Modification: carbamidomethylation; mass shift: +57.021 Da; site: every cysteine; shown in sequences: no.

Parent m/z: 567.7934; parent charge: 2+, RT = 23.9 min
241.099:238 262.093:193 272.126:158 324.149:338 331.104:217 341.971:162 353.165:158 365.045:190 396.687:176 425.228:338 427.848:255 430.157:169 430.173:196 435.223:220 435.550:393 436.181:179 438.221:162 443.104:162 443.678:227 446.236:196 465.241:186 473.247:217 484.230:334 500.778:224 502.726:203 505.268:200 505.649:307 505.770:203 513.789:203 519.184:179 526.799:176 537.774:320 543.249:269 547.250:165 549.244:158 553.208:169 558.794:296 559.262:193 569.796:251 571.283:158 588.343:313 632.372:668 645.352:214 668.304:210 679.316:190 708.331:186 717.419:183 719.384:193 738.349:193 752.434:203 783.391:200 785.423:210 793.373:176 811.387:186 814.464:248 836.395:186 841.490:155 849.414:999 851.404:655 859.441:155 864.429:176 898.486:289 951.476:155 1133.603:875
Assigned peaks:
473.247: y9-NH3++
543.249: b6-H2O
558.794: prec-H2O++
645.352: y6
849.414: y8
Assignment: ATLGM[+15.9949]AEQGLK
Match confidence: 0.60
Neutral mass: 1133.572 Da

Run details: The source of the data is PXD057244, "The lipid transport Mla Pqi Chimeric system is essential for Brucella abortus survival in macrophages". This sample is of Brucella abortus origin. Recorded for this sample: material: cell lysate; extract: Strep-tag affinity pull-down of MpcA (MagStrep XT beads). Protease: trypsin. Measured on timsTOF Pro.